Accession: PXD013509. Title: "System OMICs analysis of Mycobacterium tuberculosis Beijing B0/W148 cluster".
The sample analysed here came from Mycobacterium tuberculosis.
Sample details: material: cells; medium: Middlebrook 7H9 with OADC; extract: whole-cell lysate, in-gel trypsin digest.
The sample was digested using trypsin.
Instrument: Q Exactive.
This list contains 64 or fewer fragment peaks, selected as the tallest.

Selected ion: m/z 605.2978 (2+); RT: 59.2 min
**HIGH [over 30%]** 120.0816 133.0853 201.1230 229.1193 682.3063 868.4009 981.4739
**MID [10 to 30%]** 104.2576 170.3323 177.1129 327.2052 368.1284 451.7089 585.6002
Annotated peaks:
ion	m/z
y6+	682.3063
y7+	868.4009
y8+	981.4739
b2+	229.1193
a2+	201.1230
immonium F	120.0816
Leading candidate: DILWSDFSAR [90%]
Modifications: none
Theoretical neutral mass: 1208.5826 Da
Precursor error: -1.3 ppm
Cleavages seen: 3 of 9
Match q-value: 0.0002
Stretches of unproven order: D1-I2, S5-R10